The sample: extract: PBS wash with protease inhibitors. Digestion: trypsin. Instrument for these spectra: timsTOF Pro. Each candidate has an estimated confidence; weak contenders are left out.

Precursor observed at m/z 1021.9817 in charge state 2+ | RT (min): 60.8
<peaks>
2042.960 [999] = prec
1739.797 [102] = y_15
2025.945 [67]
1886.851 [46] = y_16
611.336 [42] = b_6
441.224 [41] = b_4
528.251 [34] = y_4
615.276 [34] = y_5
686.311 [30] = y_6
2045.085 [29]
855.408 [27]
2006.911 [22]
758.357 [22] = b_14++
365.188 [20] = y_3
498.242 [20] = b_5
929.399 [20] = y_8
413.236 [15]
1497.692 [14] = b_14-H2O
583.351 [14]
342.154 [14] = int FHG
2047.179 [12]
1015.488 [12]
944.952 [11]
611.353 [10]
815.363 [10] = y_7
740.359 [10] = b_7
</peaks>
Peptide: GVFHGIENFINEASYMSK
Reliability: confident
Modified residues: none
Calculated monoisotopic mass: 2041.9568 Da
Precursor mass error: -3.9 ppm
Intensity explained: 87%
Bond coverage: 12 of 17
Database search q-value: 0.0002
Observed mass: 2041.949 Da
Residues whose order the peaks leave open: G1-V2, N8-I10, M16-K18